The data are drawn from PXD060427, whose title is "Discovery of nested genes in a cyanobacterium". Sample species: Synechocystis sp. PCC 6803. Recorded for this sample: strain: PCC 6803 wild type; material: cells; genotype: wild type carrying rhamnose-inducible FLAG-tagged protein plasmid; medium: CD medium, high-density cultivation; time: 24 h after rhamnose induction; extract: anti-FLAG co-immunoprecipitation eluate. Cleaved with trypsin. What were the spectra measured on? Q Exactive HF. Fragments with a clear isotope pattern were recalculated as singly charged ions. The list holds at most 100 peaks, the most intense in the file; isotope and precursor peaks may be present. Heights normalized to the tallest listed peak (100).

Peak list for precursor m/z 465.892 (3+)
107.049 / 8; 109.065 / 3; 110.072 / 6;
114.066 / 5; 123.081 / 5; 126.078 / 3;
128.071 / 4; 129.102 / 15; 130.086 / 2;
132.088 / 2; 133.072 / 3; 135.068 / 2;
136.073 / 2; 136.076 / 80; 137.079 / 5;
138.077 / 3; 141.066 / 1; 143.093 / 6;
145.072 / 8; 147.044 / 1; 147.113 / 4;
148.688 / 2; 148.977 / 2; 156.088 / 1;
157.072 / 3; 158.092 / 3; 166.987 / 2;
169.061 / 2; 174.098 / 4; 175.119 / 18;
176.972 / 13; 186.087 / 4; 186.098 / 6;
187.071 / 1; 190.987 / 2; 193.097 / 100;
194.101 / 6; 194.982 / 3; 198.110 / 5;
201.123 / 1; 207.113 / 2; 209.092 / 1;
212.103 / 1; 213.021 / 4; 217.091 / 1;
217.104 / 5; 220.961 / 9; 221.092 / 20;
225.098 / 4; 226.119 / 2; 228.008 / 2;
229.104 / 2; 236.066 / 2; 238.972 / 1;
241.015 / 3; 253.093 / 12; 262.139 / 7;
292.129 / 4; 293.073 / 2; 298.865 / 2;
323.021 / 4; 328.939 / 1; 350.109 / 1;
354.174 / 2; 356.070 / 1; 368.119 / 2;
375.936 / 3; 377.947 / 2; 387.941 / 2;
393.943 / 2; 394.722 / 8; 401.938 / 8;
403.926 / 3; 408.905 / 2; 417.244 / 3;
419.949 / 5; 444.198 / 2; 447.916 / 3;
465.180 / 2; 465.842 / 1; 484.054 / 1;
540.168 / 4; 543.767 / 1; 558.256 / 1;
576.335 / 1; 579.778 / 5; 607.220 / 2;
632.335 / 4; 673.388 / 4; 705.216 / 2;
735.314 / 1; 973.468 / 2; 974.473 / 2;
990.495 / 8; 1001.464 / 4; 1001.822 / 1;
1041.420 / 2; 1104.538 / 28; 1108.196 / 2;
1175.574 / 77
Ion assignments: y1 +R = 175.119, y3 +LE = 417.244, y5 +SQ = 632.335, y6^2+ +R = 394.722, y8 +SD = 990.495, y9 +N = 1104.538, y10 +A = 1175.574, b2 +GY = 221.092, b3 +A = 292.129, y1-NH3 = 158.092, y8-NH3 = 973.468, y9-H2O^2+ = 543.767, y10-NH3^2+ = 579.778, a2 = 193.097, AN internal = 186.087, immonium Y = 136.076, immonium Y M+1 = 137.079, a2 M+1 = 194.101, y8-NH3 M+1 = 974.473
ID: GYANSDRSQLER
Match confidence: 99%
Close rivals: none found
Modifications: none; Calculated monoisotopic mass: 1394.6539 Da; Explained intensity: 59%; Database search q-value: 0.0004; From protein: Phycobilisome 32.1 kDa linker polypeptide, phycocyanin-associated, rod 1 (cpcC1, P73203); Residues: 173-184; Observed mass: 1394.654 Da